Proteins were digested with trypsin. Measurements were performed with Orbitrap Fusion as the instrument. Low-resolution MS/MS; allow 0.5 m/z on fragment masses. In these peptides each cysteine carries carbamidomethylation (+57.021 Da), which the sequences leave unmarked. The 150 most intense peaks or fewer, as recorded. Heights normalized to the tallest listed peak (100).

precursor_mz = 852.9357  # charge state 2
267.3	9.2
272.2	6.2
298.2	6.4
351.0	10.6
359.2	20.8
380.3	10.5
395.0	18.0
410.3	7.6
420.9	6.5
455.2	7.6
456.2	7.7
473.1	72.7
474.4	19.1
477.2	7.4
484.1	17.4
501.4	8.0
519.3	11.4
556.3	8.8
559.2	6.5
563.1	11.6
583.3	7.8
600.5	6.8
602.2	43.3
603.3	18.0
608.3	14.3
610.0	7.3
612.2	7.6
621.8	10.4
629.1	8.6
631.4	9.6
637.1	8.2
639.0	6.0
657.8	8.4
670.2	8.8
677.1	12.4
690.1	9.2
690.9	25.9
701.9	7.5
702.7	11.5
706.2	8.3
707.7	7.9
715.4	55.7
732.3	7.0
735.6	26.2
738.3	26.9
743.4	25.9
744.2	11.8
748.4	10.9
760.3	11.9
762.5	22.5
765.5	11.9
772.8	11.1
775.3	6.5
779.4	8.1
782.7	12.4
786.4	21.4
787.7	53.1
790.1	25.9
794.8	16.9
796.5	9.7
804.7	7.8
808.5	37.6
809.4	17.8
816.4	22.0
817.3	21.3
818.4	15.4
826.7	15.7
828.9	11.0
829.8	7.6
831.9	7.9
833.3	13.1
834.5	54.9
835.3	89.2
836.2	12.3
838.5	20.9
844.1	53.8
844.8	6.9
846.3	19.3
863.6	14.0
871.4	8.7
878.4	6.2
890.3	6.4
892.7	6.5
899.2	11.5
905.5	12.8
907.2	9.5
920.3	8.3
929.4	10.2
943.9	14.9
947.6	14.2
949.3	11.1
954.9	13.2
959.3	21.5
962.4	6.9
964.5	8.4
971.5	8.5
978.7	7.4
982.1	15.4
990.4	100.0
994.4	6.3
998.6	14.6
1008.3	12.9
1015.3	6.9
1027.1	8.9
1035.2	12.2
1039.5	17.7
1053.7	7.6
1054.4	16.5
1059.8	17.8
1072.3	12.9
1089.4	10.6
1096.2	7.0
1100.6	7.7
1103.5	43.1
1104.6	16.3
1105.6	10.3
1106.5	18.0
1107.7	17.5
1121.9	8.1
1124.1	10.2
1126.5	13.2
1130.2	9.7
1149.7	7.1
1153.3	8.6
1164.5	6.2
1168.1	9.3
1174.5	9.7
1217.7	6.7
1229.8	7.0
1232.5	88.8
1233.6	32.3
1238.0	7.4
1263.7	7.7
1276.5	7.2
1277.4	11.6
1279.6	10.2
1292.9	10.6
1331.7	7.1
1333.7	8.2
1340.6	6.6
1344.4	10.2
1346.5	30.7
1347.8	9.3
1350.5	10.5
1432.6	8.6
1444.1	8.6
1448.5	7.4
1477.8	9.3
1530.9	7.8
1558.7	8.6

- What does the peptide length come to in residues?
  15 residues long.

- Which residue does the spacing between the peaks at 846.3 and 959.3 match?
  A residue mass of 113.1, that of leucine or isoleucine (L/I), matches the observed gap of 113.0.

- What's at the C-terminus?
  Arginine, written R.

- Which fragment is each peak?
  359.2 is y3, 473.1 is y4, 602.2 is y5, 715.4 is y6, 846.3 is y7, 959.3 is y8, 1106.5 is y9, 1276.5 is y11, 639.0 is y11 2+, 990.4 is b9, 1103.5 is b10, 1232.5 is b11, 1346.5 is b12, 455.2 is y4-H2O, 456.2 is y4-NH3, 272.2 is a3, 962.4 is a9, 844.1 is precursor-H2O 2+, 603.3 is y5 13C, 1104.6 is b10 13C, 1233.6 is b11 13C

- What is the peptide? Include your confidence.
  - DAIEAVFLMIENPSR | 99%

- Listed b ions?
  b9, b10, b11 and b12.

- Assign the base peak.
  What appears at m/z 990.4 is b9, namely the first 9 residues (DAIEAVFLM), charge 1+.